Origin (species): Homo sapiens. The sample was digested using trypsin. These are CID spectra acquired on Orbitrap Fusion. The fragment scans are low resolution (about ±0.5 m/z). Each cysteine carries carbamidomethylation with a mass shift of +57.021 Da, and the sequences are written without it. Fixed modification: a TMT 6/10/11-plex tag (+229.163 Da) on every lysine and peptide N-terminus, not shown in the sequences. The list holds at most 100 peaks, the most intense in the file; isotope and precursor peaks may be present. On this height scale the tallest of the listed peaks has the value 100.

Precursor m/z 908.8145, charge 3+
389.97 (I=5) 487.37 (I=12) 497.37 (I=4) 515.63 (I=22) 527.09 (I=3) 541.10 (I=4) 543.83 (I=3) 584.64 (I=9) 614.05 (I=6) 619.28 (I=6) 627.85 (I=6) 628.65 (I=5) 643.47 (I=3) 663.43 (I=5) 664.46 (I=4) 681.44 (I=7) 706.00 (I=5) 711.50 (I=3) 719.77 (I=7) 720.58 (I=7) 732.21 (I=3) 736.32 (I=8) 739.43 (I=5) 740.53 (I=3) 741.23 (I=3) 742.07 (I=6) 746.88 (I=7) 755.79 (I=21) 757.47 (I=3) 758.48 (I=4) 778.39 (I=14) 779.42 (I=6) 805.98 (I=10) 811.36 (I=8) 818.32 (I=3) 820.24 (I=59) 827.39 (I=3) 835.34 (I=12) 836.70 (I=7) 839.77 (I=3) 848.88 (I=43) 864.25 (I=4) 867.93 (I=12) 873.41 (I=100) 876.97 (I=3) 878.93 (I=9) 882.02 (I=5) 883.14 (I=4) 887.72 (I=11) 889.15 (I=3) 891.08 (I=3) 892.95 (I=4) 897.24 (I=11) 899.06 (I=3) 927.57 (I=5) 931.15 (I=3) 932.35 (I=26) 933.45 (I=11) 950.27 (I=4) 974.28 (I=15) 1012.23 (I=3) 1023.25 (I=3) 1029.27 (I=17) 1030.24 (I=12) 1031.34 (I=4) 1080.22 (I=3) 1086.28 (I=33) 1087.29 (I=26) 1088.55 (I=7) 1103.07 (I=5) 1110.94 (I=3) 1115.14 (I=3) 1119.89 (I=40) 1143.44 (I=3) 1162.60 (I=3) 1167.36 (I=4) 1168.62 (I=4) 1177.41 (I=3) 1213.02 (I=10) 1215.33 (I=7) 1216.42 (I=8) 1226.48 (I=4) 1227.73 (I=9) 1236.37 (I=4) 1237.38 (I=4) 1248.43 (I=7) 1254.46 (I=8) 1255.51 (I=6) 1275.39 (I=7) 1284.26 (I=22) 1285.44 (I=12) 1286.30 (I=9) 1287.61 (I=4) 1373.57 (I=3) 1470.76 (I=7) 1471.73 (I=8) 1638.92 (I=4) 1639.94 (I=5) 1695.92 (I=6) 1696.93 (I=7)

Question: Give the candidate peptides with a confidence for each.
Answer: AADRLPNLSSPSAEGPPGPPSGPAPR - 99%

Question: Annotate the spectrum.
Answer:
| m/z | ion |
|---|---|
| 778.39 | y(8) |
| 835.34 | y(9) |
| 932.35 | y(10) |
| 1029.27 | y(11) |
| 515.63 | y(11) 2+ |
| 1086.28 | y(12) |
| 1373.57 | y(15) |
| 1470.76 | y(16) |
| 736.32 | y(16) 2+ |
| 1119.89 | y(23) 2+ |
| 1213.02 | y(25) 2+ |
| 487.37 | b(3) |
| 584.64 | b(9) 2+ |
| 1254.46 | b(10) |
| 755.79 | b(13) 2+ |
| 1638.92 | b(14) |
| 820.24 | b(14) 2+ |
| 1695.92 | b(15) |
| 848.88 | b(15) 2+ |
| 897.24 | b(16) 2+ |
| 974.28 | b(18) 2+ |
| 811.36 | b(14)-NH3 2+ or b(14)-H2O 2+ |
| 933.45 | y(10) isotope |
| 1030.24 | y(11) isotope |
| 1087.29 | y(12) isotope |
| 1255.51 | b(10) isotope |
| 1471.73 | y(16) isotope |
| 1639.94 | b(14) isotope |
| 1696.93 | b(15) isotope |